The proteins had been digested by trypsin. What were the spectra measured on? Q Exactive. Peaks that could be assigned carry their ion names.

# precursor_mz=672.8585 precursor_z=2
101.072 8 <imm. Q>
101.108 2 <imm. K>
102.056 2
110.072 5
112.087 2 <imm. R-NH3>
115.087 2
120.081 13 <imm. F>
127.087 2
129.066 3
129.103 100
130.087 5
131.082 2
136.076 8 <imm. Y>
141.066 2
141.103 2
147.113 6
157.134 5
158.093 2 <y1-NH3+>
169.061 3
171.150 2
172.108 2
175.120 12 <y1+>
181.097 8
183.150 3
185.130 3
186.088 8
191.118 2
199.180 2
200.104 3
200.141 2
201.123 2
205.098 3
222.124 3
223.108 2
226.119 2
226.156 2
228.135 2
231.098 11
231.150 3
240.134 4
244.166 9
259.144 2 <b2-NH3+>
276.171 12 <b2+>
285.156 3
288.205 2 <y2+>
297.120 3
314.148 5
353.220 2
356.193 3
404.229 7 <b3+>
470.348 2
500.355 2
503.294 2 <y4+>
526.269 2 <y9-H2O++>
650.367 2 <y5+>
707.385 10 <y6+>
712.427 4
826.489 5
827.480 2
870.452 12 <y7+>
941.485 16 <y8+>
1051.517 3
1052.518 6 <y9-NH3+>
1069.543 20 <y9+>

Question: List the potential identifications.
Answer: {"FKQAYGFQSLR": "99%"}

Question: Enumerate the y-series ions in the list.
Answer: y1, y2, y4, y5, y6, y7, y8 and y9.